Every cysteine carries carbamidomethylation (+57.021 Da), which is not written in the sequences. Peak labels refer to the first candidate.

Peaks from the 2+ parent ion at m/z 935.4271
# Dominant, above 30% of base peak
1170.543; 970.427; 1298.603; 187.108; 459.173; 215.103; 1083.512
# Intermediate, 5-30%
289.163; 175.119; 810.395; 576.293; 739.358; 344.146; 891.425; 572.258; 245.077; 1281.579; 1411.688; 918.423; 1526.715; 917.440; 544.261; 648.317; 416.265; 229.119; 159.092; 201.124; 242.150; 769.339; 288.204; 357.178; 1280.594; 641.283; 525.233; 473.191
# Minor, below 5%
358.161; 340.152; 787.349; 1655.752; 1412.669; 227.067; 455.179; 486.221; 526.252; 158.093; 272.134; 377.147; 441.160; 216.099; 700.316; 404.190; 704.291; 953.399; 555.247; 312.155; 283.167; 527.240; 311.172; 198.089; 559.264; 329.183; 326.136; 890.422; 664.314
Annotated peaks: 158.09 = y1-NH3 | 175.12 = y1 | 187.11 = a2 | 198.09 = internal QS-H2O | 201.12 = internal SI | 215.10 = b2 | 216.10 = internal QS | 227.07 = internal ED-H2O | 229.12 = internal VE | 242.15 = internal LQ | 245.08 = internal ED | 288.20 = y2 | 311.17 = internal LQS-H2O | 326.14 = b3-H2O | 329.18 = internal LQS | 340.15 = internal EDL-H2O | 344.15 = b3 | 357.18 = internal DLQ | 358.16 = internal EDL | 416.27 = y3 | 441.16 = b4-H2O | 459.17 = b4 | 486.22 = internal EDLQ | 544.26 = a5 | 559.26 = y4-NH3 | 572.26 = b5 | 576.29 = y4 | 700.32 = b6 | 739.36 = y5 | 769.34 = b7-H2O | 787.35 = b7 | 810.40 = y6 | 953.40 = y7-NH3 | 970.43 = y7 | 1083.51 = y8 | 1170.54 = y9 | 1280.59 = y10-H2O | 1281.58 = y10-NH3 | 1298.60 = y10 | 1411.69 = y11 | 1526.72 = y12 | 1655.75 = y13
Best match: DVEDLQSICAYCQLR
Assignment confidence: 0.99
Mods: only the fixed ones | Theoretical neutral mass: 1868.8397 Da | Share of listed intensity explained: 84% | Backbone bonds with an ion: 13 of 14 | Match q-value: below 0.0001 | Protein: tyrosinase (A0A8R2R5Q3) | Residues: 105-119 | Taxon: Bombyx mori

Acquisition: The sample analysed here came from Bombyx mori. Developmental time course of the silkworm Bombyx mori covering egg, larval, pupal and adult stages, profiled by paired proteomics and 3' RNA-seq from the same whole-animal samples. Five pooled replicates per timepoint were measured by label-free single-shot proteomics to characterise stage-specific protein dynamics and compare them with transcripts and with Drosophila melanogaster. The sample: material: whole animal; time: pupa, day 3 post-pupation; stage: pupa. Proteins were digested with trypsin. Fragmentation was carried out by HCD, with Orbitrap Exploris 480 as the instrument.